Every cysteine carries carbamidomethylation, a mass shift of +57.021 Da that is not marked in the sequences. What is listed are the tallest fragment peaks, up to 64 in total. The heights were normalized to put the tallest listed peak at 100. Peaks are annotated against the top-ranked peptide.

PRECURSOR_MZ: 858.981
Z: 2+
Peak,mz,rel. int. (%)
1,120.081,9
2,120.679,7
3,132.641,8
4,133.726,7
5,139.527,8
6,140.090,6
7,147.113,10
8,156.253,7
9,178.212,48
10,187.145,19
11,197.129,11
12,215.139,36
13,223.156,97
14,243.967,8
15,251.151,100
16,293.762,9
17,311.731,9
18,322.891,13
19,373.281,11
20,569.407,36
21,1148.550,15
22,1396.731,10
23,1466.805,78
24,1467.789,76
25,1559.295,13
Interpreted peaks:
  147.113 y(1) +K
  373.281 y(3) +LL
  569.407 y(5) +PV
  1466.805 y(13)
  251.151 b(2) +HL
  1148.550 b(10)
  223.156 a(2)
  197.129 internal-PV
Top hit: HLPEVENSLEPVLLK
How sure: 0.90
Chemical formula: C78H129N19O24 | Calculated mass: 1715.9458 Da | Matched intensity: 55% | Species: Trichoplusia ni | Order not shown by the fragments: H1-L2, P3-E10, P11-V12

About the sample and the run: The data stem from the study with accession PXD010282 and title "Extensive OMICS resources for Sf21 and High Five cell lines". Species in the dataset: Spodoptera frugiperda and Trichoplusia ni. Sample conditions: strain: High Five; material: cells; extract: tryptic peptides, high pH reversed-phase prefractionated; method: MaxQuant Andromeda peak list, HCD FTMS. Enzyme used for proteolysis: trypsin. Fragments with a clear isotope pattern were recalculated as singly charged ions.